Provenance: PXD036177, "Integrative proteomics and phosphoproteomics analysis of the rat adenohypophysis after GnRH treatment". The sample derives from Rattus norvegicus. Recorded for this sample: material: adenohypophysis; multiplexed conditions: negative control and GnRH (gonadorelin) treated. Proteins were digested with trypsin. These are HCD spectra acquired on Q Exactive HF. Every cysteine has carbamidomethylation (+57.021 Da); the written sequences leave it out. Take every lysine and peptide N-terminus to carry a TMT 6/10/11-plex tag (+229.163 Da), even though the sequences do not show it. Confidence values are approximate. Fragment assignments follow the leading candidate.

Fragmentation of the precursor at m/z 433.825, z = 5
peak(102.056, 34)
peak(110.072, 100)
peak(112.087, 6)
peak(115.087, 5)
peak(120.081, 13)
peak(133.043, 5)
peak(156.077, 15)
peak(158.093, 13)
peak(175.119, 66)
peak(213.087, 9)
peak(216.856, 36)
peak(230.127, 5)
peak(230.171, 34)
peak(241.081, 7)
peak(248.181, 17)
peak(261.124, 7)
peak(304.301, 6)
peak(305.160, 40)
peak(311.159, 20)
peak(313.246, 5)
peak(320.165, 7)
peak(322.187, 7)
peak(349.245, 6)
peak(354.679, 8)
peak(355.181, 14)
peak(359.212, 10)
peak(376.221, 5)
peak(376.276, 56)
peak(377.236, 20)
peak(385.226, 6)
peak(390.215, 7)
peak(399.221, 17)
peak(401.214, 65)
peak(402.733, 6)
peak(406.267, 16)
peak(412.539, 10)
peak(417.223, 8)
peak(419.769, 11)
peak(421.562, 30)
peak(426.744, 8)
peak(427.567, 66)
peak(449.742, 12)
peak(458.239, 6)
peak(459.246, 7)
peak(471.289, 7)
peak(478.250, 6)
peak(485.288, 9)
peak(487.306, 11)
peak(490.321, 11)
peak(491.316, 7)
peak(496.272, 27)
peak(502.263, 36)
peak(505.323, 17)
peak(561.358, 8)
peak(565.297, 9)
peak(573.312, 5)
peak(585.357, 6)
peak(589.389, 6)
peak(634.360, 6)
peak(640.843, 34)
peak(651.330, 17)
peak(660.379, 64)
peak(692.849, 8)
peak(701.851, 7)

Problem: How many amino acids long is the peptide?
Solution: Peptide length = 12 residues.

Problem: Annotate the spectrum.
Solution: E immonium = 102.056 | H immonium = 110.072 | C(cam) immonium = 133.043 | tag ion = 230.171 | y1 = 376.276 | b3²⁺ = 419.769 | b4²⁺ = 485.288 | y2-H2O = 487.306 | y2 = 505.323 | b5²⁺ = 565.297 | y3 = 634.360 | b7²⁺ = 651.330 | b8-H2O²⁺ = 692.849 | b8²⁺ = 701.851

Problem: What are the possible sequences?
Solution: KHNMCGDTEEEK, probability 99%